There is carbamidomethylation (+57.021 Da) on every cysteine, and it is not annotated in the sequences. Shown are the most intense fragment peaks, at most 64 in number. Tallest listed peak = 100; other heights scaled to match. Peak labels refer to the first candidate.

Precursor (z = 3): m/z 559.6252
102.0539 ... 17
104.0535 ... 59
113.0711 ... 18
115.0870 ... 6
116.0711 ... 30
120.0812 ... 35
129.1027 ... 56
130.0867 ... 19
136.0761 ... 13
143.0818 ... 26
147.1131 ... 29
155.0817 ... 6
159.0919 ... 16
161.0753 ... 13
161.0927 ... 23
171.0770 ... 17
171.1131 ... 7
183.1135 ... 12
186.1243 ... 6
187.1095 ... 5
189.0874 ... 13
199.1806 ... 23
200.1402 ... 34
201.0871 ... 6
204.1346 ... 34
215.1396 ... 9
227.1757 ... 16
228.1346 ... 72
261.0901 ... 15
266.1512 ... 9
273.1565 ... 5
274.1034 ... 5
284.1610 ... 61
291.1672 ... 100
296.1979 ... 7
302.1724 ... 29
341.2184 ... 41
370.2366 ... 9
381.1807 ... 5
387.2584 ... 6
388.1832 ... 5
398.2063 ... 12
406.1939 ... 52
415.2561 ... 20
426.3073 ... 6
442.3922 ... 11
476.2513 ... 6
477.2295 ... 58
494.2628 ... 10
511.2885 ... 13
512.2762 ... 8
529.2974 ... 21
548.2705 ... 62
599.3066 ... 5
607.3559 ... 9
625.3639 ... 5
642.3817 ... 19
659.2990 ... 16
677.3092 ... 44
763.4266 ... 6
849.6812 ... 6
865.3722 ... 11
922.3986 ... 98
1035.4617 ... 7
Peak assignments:
m/z 102.0539: immonium E
m/z 104.0535: immonium M
m/z 115.0870: int. AA-CO
m/z 129.1027: y_1-H2O
m/z 130.0867: y_1-NH3
m/z 143.0818: int. AA
m/z 147.1131: y_1
m/z 161.0927: a_2
m/z 171.0770: b_2-H2O
m/z 171.1131: int. IG
m/z 186.1243: y_2-H2O
m/z 187.1095: y_2-NH3
m/z 189.0874: b_2
m/z 199.1806: int. LL-CO
m/z 200.1402: int. LN-CO
m/z 201.0871: int. EA
m/z 204.1346: y_2
m/z 215.1396: int. TL
m/z 227.1757: int. LL
m/z 228.1346: int. LN
m/z 261.0901: int. ME
m/z 273.1565: y_3-H2O
m/z 274.1034: int. ADS
m/z 284.1610: b_3-H2O
m/z 291.1672: y_3
m/z 302.1724: b_3
m/z 341.2184: int. LLN
m/z 387.2584: a_4
m/z 388.1832: y_4-H2O
m/z 406.1939: y_4
m/z 415.2561: b_4
m/z 477.2295: y_5
m/z 511.2885: b_5-H2O
m/z 512.2762: b_5-NH3
m/z 529.2974: b_5
m/z 548.2705: y_6
m/z 625.3639: b_6-NH3
m/z 642.3817: b_6
m/z 659.2990: y_7-H2O
m/z 677.3092: y_7
m/z 865.3722: y_9
m/z 922.3986: y_10
Suggested sequence: STLLNIIGGMEAADSGK
Confidence in the match: confident
Mods: none
Mass error: +5.2 ppm
Matched intensity: 82%
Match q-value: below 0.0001
From protein: ABC transporter ATP-binding protein (lolD, A0A0B7GVN0)
Position in protein: 49-65
Neutral mass: 1675.854 Da

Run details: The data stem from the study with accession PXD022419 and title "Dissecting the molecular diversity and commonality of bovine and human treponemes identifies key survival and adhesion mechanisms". Experimental condition: material: cell pellet. Protein digestion was performed with trypsin. Instrument | Q Exactive.